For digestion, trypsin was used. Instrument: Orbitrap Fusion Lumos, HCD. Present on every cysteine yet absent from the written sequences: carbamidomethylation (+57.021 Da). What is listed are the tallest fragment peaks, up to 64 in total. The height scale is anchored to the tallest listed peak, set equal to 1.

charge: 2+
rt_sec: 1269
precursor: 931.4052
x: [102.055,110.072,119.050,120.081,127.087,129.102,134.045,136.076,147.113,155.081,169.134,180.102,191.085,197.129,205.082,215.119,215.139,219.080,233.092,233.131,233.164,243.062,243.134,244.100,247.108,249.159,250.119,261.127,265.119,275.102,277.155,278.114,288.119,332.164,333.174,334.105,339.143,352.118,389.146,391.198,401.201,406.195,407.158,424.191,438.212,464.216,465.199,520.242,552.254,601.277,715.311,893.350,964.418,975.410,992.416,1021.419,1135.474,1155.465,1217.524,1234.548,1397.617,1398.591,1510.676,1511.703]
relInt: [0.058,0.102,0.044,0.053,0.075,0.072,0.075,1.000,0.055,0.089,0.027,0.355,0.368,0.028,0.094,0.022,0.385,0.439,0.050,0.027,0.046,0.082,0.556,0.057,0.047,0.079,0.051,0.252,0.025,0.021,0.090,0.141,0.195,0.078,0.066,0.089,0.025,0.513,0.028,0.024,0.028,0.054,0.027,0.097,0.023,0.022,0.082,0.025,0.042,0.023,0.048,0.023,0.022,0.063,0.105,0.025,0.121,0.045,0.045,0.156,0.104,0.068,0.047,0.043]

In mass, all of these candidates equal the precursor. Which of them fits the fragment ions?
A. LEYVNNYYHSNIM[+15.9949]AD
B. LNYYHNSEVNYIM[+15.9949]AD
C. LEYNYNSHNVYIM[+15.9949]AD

Option C.

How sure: firm, 99%
Ions assigned: imm E 102.06; imm H 110.07; y1 134.05; imm Y 136.08; internal-M[+15.9949]A-CO 191.09; y2 205.08; a2 215.14; internal-M[+15.9949]A 219.08; internal-IM[+15.9949]-CO 233.13; b2 243.13; internal-YI-CO 249.16; internal-YN-CO 250.12; internal-IM[+15.9949] 261.13; internal-YI 277.16; internal-YN 278.11; y3-CH4SO 288.12; internal-IM[+15.9949]A 332.16; y3-H2O 334.11; internal-NSH 339.14; y3 352.12; internal-EYN-H2O 389.15; y4-CH4SO 401.20; b3 406.20; internal-EYN 407.16; internal-YIM[+15.9949] 424.19; internal-SHNV 438.21; y4 465.20; b4 520.24; b8 1021.42; b9 1135.47; b10-NH3 1217.52; b10 1234.55; b11 1397.62; b12 1510.68